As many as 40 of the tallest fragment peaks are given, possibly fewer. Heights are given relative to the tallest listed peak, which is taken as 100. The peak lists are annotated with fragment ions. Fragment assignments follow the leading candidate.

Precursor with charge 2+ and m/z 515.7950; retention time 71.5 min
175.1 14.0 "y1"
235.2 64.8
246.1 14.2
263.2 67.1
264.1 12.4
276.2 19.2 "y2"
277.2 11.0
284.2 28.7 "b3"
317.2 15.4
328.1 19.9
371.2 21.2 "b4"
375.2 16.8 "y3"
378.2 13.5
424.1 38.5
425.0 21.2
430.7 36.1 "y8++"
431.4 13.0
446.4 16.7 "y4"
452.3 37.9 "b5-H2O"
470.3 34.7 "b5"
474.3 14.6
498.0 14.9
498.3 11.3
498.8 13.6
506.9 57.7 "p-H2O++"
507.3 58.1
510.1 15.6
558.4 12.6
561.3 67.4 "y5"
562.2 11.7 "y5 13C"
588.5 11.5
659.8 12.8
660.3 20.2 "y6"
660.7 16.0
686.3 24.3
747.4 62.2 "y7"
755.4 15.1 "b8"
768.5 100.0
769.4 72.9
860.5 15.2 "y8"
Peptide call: GLLSVDAVTR - 0.99
PTMs: none | Monoisotopic mass: 1029.5819 Da | Error: -6.2 ppm | Bonds covered: 8 of 9 | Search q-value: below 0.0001 | Residues whose order the peaks leave open: G1-L2

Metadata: Species: Prymnesium parvum. Recorded for this sample: strain: 12B1; material: lyophilized cell pellet; extract: tryptic peptides (urea/SDS lysate). Digestion: trypsin. Tandem mass spectra were obtained on Orbitrap Fusion by means of CID fragmentation. Fragment tolerance: 0.5 m/z.